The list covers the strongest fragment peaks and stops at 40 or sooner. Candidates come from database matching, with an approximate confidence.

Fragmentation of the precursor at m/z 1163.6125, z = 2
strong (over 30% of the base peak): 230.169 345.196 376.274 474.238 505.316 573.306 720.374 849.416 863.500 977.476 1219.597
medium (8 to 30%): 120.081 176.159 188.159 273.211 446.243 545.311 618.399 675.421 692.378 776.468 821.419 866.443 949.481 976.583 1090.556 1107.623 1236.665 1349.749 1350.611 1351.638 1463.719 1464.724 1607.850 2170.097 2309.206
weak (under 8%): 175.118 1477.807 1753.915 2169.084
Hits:
#1 [TMT6plex]-DEVFEQLEMISTGLEK[TMT6plex] - confident
Mods: a TMT 6/10/11-plex tag on the N-terminus and a TMT 6/10/11-plex tag on K16; Chemical formula: C97[13C]8H170N20[15N]2O34S; Precursor error: -3.2 ppm; Bond coverage: 15 of 15; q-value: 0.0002; Observed mass: 2325.210 Da; Order not shown by the fragments: none
Annotation: Imm-F at 120.081 | intact tag at 230.169 | b1 at 345.196 | y1 at 376.274 | a2 at 446.243 | b2 at 474.238 | y2 at 505.316 | a3 at 545.311 | b3 at 573.306 | y3 at 618.399 | y4 at 675.421 | a4 at 692.378 | b4 at 720.374 | y5 at 776.468 | a5 at 821.419 | b5 at 849.416 | y6 at 863.500 | a6 at 949.481 | y7 at 976.583 | b6 at 977.476 | b7 at 1090.556 | y8 at 1107.623 | b8 at 1219.597 | y9 at 1236.665 | y10 at 1349.749 | b10 at 1463.719 | y11 at 1477.807 | y13 at 1753.915

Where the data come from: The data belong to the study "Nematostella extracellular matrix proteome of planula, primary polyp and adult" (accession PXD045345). Organism of origin: Nematostella vectensis. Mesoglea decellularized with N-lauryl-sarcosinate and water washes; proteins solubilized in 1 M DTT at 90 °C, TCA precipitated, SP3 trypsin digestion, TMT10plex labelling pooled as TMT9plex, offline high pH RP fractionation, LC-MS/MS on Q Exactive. Conditions of this sample: material: decellularized mesoglea (extracellular matrix). Enzyme: trypsin. Mass spectrometer: Q Exactive.